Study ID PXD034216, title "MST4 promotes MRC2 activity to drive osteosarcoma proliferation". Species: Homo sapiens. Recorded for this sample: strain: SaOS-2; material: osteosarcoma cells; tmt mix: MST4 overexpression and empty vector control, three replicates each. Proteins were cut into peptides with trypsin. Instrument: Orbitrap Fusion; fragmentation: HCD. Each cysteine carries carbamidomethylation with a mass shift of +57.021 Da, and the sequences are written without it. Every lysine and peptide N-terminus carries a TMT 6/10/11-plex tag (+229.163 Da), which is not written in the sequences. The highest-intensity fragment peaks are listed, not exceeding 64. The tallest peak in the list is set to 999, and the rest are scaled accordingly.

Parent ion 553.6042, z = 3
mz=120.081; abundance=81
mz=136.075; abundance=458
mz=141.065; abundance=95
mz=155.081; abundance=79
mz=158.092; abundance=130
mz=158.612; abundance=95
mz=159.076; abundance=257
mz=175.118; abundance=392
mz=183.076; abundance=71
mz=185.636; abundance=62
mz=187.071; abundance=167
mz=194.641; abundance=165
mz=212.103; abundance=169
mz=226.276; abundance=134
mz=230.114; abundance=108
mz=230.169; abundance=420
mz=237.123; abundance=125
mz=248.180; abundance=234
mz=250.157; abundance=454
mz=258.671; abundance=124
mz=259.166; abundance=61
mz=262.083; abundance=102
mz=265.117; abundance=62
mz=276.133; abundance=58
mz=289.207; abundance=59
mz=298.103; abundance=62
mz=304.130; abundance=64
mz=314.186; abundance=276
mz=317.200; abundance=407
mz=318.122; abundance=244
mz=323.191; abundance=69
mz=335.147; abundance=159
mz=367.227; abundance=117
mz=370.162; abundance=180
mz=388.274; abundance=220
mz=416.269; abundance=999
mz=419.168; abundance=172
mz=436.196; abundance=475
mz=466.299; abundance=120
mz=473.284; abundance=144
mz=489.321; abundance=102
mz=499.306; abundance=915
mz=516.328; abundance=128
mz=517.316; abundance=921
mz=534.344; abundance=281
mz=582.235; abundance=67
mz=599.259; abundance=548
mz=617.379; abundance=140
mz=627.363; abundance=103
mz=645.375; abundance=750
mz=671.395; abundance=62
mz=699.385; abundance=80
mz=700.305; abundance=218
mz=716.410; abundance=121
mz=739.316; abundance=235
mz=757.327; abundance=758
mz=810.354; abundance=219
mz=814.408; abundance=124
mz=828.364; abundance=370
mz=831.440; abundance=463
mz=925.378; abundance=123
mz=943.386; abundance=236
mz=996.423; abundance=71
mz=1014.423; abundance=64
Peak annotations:
175.12,y1
335.15,y2
436.20,y3
599.26,y4
700.31,y5
757.33,y6
828.36,y7
943.39,y8
1014.42,y9
317.20,b1
416.27,b2
517.32,b3
645.38,b4
716.41,b5
831.44,b6
158.09,y1-NH3
318.12,y2-NH3
419.17,y3-NH3
582.24,y4-NH3
739.32,y6-H2O
370.16,y6-H2O^2
810.35,y7-H2O
925.38,y8-H2O
996.42,y9-H2O
499.31,b3-H2O
627.36,b4-H2O
699.39,b5-NH3
814.41,b6-NH3
289.21,a1
388.27,a2
489.32,a3
617.38,a4
141.07,internal GT-H2O
159.08,internal GT
187.07,internal AD
212.10,internal TQ-H2O
230.11,internal TQ
237.12,internal TY-CO
262.08,internal TC
265.12,internal TY
136.08,immonium Y
230.17,whole tag
Possible identities:
* SVTQADAGTYTCR | 99%
Formula: C65[13C]4H112N19[15N]O25S
Precursor mass error: -1.5 ppm
Intensity explained: 80%
Cleavages seen: 12 of 12
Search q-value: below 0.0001
From protein: Kin of IRRE-like protein 1 (KIRREL1, Q96J84)
Residues: 360-372
Species: Homo sapiens
Precursor neutral mass: 1657.791 Da
Order taken from the database: none